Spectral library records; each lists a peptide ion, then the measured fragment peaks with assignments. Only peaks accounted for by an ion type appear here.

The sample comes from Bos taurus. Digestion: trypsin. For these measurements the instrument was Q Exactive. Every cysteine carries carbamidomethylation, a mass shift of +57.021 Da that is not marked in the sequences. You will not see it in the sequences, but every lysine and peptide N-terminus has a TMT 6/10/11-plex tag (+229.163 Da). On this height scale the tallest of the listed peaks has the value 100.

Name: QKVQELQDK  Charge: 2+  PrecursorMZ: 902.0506
230.170=100 (whole tag)
330.236=4 (a1)
358.228=11 (b1)
376.275=75 (y1)
491.303=12 (y2)
536.338=3 (b5^2+)
619.360=9 (y3)
687.489=5 (a2)
714.412=7 (b8^2+)
715.487=18 (b2)
723.436=6 (y8^2+)
732.444=10 (y4)
786.558=5 (a3)
814.561=13 (b3)
861.492=5 (y5)
893.049=9 (precursor-H2O^2+)
893.543=12 (precursor-NH3^2+)
942.615=9 (b4)
989.549=7 (y6)
1043.656=4 (a5)
1071.654=14 (b5)
1088.616=7 (y7)
1184.741=7 (b6)
1312.798=6 (b7)
1427.825=27 (b8)
Posterior probability: 0.99

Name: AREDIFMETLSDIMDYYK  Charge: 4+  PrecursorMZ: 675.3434
102.055=6 (immonium E)
104.053=19 (immonium M)
120.081=28 (immonium F)
136.076=100 (immonium Y)
173.128=3 (int. LS-CO)
183.113=3 (int. LS-H2O)
187.144=5 (int. TL-CO)
201.123=8 (int. LS)
203.066=3 (int. SD)
215.138=5 (int. TL)
229.118=3 (int. DI)
230.170=29 (whole tag)
247.074=6 (int. MD)
316.150=4 (int. LSD)
351.192=12 (b4^2+)
376.275=75 (y1)
481.268=7 (b6^2+)
539.339=58 (y2)
546.789=13 (b7^2+)
611.310=32 (b8^2+)
652.828=23 (b9-H2O^2+)
661.834=30 (b9^2+)
701.375=8 (b4)
702.400=20 (y3)
709.371=6 (b10-H2O^2+)
718.375=8 (b10^2+)
752.884=4 (b11-H2O^2+)
761.890=6 (b11^2+)
799.418=3 (y4-H2O)
810.400=13 (b12-H2O^2+)
817.429=23 (y4)
819.406=71 (b12^2+)
944.500=3 (b6-NH3)
948.465=10 (y5)
961.527=3 (b6)
998.977=7 (b15^2+)
1221.615=5 (b8)
Posterior probability: 0.99